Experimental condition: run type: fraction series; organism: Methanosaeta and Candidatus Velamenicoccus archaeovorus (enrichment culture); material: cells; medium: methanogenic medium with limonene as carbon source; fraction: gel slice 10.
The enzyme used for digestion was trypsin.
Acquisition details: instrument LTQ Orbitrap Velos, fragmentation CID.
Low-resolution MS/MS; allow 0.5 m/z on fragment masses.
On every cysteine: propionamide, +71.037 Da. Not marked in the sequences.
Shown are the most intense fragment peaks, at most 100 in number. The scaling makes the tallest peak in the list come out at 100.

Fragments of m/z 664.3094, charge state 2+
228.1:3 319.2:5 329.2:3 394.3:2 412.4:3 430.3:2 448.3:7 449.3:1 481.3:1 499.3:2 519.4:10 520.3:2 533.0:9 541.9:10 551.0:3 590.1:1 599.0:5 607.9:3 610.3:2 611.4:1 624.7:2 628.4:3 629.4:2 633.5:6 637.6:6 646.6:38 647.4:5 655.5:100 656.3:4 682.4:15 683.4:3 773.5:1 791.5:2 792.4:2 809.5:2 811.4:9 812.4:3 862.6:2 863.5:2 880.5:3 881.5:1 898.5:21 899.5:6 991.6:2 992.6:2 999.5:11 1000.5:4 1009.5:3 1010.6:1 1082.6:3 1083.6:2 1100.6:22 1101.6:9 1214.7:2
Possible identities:
* INTTSEYAEGSR (confidence 0.99)
Modifications: none | Formula: C54H86N16O23 | Explained intensity: 83% | Bond coverage: 9 of 11
Fragment annotation:
228.1 b2
319.2 y3
329.2 b3
412.4 b4-H2O
448.3 y4
449.3 y4 isotope
499.3 b5-H2O
519.4 y5
520.3 y5 isotope
541.9 y10-H2O(2+)
551.0 y10(2+)
607.9 y11(2+)
628.4 b6-H2O
646.6 b6
655.5 parent-H2O(2+)
682.4 y6
683.4 y6 isotope
791.5 b7-H2O
792.4 b7-NH3
809.5 b7
811.4 y7
812.4 y7 isotope
898.5 y8
899.5 y8 isotope
992.6 b9-NH3
999.5 y9
1000.5 y9 isotope
1009.5 b9
1010.6 b9 isotope
1082.6 y10-H2O
1100.6 y10
1101.6 y10 isotope